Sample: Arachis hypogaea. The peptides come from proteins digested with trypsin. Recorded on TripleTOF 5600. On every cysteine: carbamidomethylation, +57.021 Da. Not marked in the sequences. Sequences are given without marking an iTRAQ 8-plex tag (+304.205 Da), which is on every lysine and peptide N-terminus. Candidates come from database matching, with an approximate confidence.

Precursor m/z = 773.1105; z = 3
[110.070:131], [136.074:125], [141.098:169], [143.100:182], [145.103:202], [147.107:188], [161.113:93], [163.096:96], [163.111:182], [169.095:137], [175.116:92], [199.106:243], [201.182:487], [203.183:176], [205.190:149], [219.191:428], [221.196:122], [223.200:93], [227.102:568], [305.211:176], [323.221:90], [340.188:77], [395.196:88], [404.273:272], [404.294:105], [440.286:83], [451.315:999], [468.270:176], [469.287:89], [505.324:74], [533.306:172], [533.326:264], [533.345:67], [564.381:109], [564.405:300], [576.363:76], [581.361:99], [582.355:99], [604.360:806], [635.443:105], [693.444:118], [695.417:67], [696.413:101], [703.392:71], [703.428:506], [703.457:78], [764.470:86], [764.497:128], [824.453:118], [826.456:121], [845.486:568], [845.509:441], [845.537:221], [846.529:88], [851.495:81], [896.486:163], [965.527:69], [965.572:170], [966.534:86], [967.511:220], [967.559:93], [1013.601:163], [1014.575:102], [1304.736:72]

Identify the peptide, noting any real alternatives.
VEAVAAPAPEINSAEIK, confident, 99%

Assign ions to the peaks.
451.315 y1 +K; 564.405 y2 +I; 693.444 y3 +E; 764.470 y4 +A; 965.572 y6 +NS; 1304.736 y9 +PEI; 404.273 b1 +V; 533.326 b2 +E; 604.360 b3 +A; 703.428 b4 +V; 845.509 b6 +AA; 1013.601 b8 +PA; 505.324 a2; 576.363 a3; 340.188 internal PEI; 395.196 internal PAPE; 305.211 intact tag

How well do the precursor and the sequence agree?
Compared with the calculated m/z (773.1123), the error amounts to -2.3 ppm.

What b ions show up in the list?
b1, b2, b3, b4, b6 and b8.

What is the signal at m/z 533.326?
Identity of m/z 533.326: b2 - the first 2 residues (VE), charge 1+.